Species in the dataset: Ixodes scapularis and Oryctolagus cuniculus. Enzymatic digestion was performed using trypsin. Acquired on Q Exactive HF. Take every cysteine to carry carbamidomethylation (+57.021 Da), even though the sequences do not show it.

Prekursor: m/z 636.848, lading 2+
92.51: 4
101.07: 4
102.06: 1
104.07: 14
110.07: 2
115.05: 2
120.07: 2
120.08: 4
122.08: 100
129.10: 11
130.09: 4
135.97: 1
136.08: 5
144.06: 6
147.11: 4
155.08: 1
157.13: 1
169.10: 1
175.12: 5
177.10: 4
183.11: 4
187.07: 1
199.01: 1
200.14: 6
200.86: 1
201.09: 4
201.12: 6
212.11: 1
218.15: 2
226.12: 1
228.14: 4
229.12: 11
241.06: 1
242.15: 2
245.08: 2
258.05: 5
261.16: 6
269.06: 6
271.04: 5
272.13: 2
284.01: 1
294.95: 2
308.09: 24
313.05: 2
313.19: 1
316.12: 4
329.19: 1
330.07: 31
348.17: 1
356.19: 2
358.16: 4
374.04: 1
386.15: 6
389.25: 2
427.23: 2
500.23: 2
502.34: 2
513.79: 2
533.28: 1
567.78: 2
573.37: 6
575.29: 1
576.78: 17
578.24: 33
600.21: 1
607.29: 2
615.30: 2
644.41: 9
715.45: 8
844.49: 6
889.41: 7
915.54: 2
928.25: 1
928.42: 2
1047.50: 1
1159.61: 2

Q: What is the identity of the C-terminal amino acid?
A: Lysine [K].

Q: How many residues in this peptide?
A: Number of residues: 13.

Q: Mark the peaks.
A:
147.11: y1
261.16: y3
389.25: y4
502.34: y5
573.37: y6
644.41: y7
715.45: y8
844.49: y9
915.54: y10
1159.61: y12
229.12: b2
358.16: b3
129.10: y1-H2O
130.09: y1-NH3
513.79: y11-H2O++
201.12: a2
102.06: imm. E

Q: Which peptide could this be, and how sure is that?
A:
* LDEAEAAALKGGK, 0.99

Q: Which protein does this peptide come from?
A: Putative myosin class i heavy chain (A0A4D5S0C3, Ixodes scapularis), residues 1792 to 1804 (shared; other genes: 1).

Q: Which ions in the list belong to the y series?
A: y1, y3, y4, y5, y6, y7, y8, y9, y10 and y12.

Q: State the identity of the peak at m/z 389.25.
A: m/z 389.25 is identified as y4, representing the last 4 residues (KGGK), charge 1+.

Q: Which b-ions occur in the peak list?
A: b2 and b3.